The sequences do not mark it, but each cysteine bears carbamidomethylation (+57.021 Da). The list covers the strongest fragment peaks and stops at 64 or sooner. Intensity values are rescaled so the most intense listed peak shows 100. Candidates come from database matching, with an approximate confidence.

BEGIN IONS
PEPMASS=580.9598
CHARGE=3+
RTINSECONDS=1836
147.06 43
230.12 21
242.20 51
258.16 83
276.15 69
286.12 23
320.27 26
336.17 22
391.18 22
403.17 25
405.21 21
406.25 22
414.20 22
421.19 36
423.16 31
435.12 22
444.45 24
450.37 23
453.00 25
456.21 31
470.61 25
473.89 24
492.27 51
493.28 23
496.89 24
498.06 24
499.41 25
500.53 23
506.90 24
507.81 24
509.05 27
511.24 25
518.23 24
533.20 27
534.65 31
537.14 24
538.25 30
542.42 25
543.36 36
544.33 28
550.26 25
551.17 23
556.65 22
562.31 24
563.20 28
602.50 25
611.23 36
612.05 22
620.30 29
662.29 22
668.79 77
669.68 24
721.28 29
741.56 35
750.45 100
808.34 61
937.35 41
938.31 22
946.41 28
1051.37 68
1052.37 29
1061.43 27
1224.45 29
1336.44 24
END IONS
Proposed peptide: IKYN(deam)GINESTKTDEK, probable, 95%
PTMs: deamidation on N4 | Formula: C74H121N19O29 | Calculated mass: 1739.8578 Da | Error: -0.1 ppm | Matched intensity: 44% | Protein match: Tryptophan-rich protein (PBANKA_0623100, A0A509AI62) | Protein's organism: Plasmodium berghei | Residues the ladder does not order: G5-I6
Peak labels: y1 at 147.06, b2 at 242.20, y2 at 276.15, y3 at 391.18, b7²⁺ at 403.17, b3 at 405.21, y4 at 492.27, y4 iso1 at 493.28, b9²⁺ at 511.24, y14³⁺ at 543.36, y11²⁺ at 611.23, y5 at 620.30, a6 at 662.29, y12²⁺ at 668.79, y6 at 721.28, y13²⁺ at 750.45, y7 at 808.34, y8 at 937.35, y8 iso1 at 938.31, y9 at 1051.37, y9 iso1 at 1052.37, y12 at 1336.44

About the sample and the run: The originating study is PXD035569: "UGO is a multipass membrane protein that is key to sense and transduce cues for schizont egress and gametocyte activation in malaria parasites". This one is from Plasmodium berghei ANKA. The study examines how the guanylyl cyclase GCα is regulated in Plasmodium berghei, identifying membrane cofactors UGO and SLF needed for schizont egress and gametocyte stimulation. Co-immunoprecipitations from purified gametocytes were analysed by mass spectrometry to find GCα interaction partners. Sample conditions: strain: ANKA; material: purified gametocytes; extract: co-immunoprecipitation, on-bead trypsin digest. Cleaved with trypsin. Acquisition was done on Orbitrap Fusion Lumos. Fragment m/z values are accurate only to about 0.5.